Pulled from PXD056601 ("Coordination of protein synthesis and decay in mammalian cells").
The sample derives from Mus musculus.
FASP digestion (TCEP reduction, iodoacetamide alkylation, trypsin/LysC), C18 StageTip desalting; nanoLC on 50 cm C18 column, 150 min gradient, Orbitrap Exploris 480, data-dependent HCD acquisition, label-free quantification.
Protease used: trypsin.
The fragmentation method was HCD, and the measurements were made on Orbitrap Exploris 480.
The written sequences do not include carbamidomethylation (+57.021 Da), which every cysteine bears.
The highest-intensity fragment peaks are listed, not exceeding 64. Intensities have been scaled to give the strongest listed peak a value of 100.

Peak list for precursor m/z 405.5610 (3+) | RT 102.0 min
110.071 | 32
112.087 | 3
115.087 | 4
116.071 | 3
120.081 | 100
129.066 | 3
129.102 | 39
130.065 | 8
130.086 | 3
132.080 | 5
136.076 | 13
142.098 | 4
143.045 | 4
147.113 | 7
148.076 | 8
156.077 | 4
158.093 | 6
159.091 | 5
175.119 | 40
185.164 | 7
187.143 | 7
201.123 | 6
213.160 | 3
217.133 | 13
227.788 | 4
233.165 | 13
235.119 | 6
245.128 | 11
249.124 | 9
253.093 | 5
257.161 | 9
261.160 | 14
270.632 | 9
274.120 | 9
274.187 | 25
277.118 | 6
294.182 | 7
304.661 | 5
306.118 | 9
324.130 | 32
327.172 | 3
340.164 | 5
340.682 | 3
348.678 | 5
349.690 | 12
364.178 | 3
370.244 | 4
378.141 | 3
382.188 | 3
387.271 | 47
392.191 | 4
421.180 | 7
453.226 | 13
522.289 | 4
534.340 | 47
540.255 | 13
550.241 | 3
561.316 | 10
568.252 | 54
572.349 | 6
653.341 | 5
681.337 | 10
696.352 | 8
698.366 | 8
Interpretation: ADHPFIFLVR (confidence 0.99)
Mods: none; Chemical formula: C59H87N15O13; Bonds covered: 7 of 9; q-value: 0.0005; Neutral mass: 1213.661 Da; Order not fixed by the main ion series: A1-H3
Assigned peaks: y_1 = 175.119 | y_2 = 274.187 | y_3 = 387.271 | y_4 = 534.340 | b_3 = 324.130 | b_4 = 421.180 | b_5 = 568.252 | b_6 = 681.337 | y_1-NH3 = 158.093 | y_2-NH3 = 257.161 | y_3-NH3 = 370.244 | b_3-H2O = 306.118 | b_5-H2O = 550.241 | a_5 = 540.255 | a_6 = 653.341 | internal LV-CO = 185.164 | internal LV = 213.160 | internal PF-CO = 217.133 | internal FI-CO = 233.165 | internal HP = 235.119 | internal PF = 245.128 | internal DH = 253.093 | internal FI = 261.160 | internal HPF = 382.188 | imm H = 110.071 | imm R-NH3 = 112.087 | imm F = 120.081